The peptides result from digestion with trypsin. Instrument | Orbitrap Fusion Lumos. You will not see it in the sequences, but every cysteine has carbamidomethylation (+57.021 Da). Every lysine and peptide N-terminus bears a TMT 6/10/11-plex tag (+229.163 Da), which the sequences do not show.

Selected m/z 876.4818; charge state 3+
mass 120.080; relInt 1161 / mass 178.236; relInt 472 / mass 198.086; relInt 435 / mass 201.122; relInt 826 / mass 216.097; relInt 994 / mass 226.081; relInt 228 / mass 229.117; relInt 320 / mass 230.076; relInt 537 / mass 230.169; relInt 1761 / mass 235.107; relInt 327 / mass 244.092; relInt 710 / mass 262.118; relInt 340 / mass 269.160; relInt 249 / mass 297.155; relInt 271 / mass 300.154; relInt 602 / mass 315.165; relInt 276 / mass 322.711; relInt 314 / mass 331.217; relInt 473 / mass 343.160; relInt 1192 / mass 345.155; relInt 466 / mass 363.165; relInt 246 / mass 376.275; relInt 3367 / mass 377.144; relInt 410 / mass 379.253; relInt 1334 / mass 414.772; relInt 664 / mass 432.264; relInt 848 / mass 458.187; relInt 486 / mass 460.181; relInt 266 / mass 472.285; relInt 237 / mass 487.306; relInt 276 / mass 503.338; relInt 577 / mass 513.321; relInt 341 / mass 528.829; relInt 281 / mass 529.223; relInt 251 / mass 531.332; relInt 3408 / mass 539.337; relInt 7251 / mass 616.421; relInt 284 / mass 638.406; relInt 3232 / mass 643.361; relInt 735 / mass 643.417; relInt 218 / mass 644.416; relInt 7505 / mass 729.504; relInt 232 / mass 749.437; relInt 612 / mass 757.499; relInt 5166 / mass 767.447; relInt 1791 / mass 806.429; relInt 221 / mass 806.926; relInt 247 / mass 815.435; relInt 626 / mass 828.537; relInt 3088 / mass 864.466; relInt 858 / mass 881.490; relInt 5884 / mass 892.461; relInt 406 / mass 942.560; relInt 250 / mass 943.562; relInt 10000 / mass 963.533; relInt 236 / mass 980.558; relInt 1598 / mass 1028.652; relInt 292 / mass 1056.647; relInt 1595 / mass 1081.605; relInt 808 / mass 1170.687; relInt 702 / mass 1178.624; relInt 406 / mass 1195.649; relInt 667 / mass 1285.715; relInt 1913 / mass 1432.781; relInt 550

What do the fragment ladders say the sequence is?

The neutral mass calculated from the precursor m/z 876.4818 and charge 3+ is 2626.424 Da.

y series read C-terminus first; origin at water plus a proton (19.018):
y1 376.275: +357.257 = K(+229.16)
y2 539.337: +163.062 = Y
y3 638.406: +99.069 = V
y4 767.447: +129.041 = E
y5 881.490: +114.043 = N
y6 980.558: +99.068 = V
y7 1081.605: +101.047 = T
y8 1195.649: +114.044 = N
Last y -> MH+ (whole peptide): 1431.78 = an unresolved gap

b ladder from the N-terminus, baseline proton = 1.007:
b1 331.217: +330.210 = T with the terminal +229.16
b2 432.264: +101.047 = T
b3 531.332: +99.068 = V
b4 644.416: +113.084 = L/I
b5 757.499: +113.083 = L/I
b6 828.537: +71.038 = A
b7 943.562: +115.025 = D
b8 1056.647: +113.085 = L/I
b9 1170.687: +114.040 = N
b10 1285.715: +115.028 = D
b11 1432.781: +147.066 = F

Peptide match TTVLLADINDFNTVNEVYK; calc. mass 2626.426 Da. Note that the steps do not separate L from I.

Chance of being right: 0.99
Fragment annotation: 943.562 b(7) | 644.416 b(4) | 539.337 y(2) | 881.490 y(5) | 757.499 b(5) | 531.332 b(3) | 376.275 y(1) | 638.406 y(3) | 828.537 b(6) | 1285.715 b(10) | 767.447 y(4) | 230.169 intact tag | 980.558 y(6) | 1056.647 b(8) | 343.160 internal DIN | 120.080 immonium F | 216.097 internal NT | 864.466 y(5)-NH3 | 432.264 b(2) | 201.122 internal TV | 1081.605 y(7) | 244.092 internal NE | 1170.687 b(9) | 1195.649 y(8) | 749.437 y(4)-H2O | 300.154 internal LAD | 503.338 a(3) | 1432.781 b(11) | 230.076 internal ND | 458.187 internal DIND | 331.217 b(1) | 345.155 internal FNT-H2O | 198.086 internal NT-H2O | 377.144 internal NDF | 1178.624 y(8)-NH3 | 513.321 b(3)-H2O | 262.118 internal FN | 229.117 internal DI | 1028.652 a(8) | 616.421 a(4) | 315.165 internal NTV | 297.155 internal NTV-H2O | 363.165 internal FNT | 963.533 y(6)-NH3 | 729.504 a(5) | 226.081 internal NE-H2O